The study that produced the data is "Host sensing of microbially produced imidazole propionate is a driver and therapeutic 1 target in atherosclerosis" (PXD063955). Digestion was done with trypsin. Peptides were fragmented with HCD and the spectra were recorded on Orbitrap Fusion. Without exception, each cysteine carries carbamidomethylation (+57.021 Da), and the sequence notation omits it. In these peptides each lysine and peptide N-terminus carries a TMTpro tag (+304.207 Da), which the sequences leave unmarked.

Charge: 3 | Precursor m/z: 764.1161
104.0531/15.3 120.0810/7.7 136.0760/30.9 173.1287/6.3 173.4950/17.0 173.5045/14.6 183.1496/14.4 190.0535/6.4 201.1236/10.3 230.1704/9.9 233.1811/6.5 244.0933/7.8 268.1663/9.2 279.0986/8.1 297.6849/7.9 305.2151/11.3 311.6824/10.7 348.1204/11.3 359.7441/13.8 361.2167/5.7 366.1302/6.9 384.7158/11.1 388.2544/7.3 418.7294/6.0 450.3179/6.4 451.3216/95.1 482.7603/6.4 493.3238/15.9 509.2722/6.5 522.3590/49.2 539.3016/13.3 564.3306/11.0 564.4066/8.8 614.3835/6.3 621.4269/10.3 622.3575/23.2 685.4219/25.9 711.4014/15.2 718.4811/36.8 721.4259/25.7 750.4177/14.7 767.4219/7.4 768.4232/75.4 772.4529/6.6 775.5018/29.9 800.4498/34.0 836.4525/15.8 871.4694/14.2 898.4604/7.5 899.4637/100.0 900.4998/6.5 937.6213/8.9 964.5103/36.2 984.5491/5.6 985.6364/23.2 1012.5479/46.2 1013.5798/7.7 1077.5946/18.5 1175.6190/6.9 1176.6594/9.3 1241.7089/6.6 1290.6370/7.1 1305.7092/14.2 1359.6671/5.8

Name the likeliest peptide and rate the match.
M[Oxidation]GLVDQLVEPLGPGIK
Est. probability: 0.99

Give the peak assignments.
y1 (451.32) | y2 (564.41) | y3 (621.43) | y4 (718.48) | y4^2+ (359.74) | y5 (775.50) | y5^2+ (388.25) | y7 (985.64) | y7^2+ (493.32) | b2 (509.27) | b3 (622.36) | b4 (721.43) | b5 (836.45) | b6 (964.51) | b7 (1077.59) | b8 (1176.66) | b9 (1305.71) | b5-CH4SO (772.45) | b9-CH4SO (1241.71) | int. PLG (268.17) | M immonium (104.05) | whole tag (305.22)
Probable second peptide in the scan: TTGFGMIYDSLDYAK (3+), giving y2 (522.36) | b3 (564.33) | y3 (685.42) | b4 (711.40) | b5 (768.42) | y4 (800.45) | b6 (899.46) | b7 (1012.55) | b8 (1175.62) | b9 (1290.64)